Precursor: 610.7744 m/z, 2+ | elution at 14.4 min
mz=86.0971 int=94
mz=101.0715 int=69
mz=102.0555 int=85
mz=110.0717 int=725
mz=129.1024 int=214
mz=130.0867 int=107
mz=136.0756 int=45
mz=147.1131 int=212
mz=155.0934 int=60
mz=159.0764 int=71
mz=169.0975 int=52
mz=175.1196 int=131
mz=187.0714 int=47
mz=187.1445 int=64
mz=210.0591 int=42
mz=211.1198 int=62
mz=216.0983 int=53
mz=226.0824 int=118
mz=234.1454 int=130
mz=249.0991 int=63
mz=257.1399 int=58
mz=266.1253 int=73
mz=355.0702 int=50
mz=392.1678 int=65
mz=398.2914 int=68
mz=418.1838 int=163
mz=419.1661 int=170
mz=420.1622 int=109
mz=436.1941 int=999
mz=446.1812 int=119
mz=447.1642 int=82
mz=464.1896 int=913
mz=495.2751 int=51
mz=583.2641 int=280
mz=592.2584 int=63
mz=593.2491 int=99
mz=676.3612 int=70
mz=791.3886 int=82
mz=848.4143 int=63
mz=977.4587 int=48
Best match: ENGEDSQNLSK, 0.99
PTMs: none
Molecular formula: C47H77N15O23
Theoretical neutral mass: 1219.5317 Da
Error: +2.1 ppm
Matched intensity: 21%
Backbone bonds with an ion: 5 of 10
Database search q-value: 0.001
Source protein: Protein lilliputian (spat-2, A0A1I6CM87)
Residues: 471-481
Species: Caenorhabditis elegans
Neutral mass: 1219.534 Da
Ion assignments:
129.1024	y1-H2O+
147.1131	y1+
234.1454	y2+
226.0824	b2-H2O+
130.0867	y1-NH3+
86.0971	imm. L/I
102.0555	a1+
791.3886	y7+
676.3612	y6+
101.0715	imm. Q
216.0983	a2+
977.4587	y9+

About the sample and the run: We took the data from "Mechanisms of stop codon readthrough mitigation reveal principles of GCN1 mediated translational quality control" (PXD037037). The study's record names Caenorhabditis elegans and Homo sapiens. Proteolysis was carried out with trypsin. Mass spectrometer: Q Exactive HF. Fragmentation method: HCD.